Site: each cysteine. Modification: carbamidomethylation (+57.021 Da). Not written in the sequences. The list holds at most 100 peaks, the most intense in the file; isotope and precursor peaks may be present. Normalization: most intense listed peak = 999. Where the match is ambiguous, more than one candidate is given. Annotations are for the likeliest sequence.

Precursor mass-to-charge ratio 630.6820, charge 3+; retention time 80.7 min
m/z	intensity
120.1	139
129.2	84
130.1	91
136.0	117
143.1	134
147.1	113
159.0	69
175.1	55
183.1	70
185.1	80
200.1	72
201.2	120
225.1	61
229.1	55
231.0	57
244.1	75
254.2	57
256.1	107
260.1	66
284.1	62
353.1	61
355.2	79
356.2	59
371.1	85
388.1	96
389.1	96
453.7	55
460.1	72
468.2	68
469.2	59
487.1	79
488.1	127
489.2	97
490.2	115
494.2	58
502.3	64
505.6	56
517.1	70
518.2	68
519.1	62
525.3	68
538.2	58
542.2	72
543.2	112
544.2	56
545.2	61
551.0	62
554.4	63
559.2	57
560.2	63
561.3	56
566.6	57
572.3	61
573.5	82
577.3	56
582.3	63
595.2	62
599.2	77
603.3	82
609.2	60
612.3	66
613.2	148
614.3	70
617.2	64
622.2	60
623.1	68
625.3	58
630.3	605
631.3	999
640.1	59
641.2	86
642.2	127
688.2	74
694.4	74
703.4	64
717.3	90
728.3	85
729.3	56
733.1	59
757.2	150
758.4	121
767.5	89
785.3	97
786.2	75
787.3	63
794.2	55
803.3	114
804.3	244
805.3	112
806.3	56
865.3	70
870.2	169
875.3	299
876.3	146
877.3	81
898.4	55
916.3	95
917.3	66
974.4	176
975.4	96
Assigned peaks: 147.1 [y1]; 260.1 [y2]; 389.1 [y3]; 490.2 [y4]; 603.3 [y5]; 717.3 [y6]; 804.3 [y7]; 875.3 [y8]; 974.4 [y9]; 488.1 [y9(2+)]; 229.1 [b2]; 543.2 [b6]; 640.1 [b7]; 916.3 [b9]; 622.2 [b7-H2O]; 201.2 [a2]; 371.1 [y3-H2O or a4]; 136.0 [Y immonium]; 805.3 [y7 13C]; 876.3 [y8 13C]; 917.3 [b9 13C]; 975.4 [y9 13C]
Sequence: EVGLSGPYLVASNITEIK (very high)
Molecular formula: C85H140N20O28 | Mass error: +5.1 ppm | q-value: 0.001 | Source protein: Arsenite methyltransferase (A0A913WPN4) | Protein positions: 230-247 | Species: Exaiptasia diaphana | Residues the ladder does not order: E1-V2, G3-G6, Y8-L9

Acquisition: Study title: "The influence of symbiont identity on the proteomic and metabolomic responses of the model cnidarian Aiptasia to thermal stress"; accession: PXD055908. organism=Exaiptasia diaphana. Experimental condition: material: host tissue fraction (symbionts removed). The protein sample was treated with trypsin for digestion. Measured on Orbitrap Fusion Lumos (HCD). The fragment scans are low resolution (about ±0.5 m/z).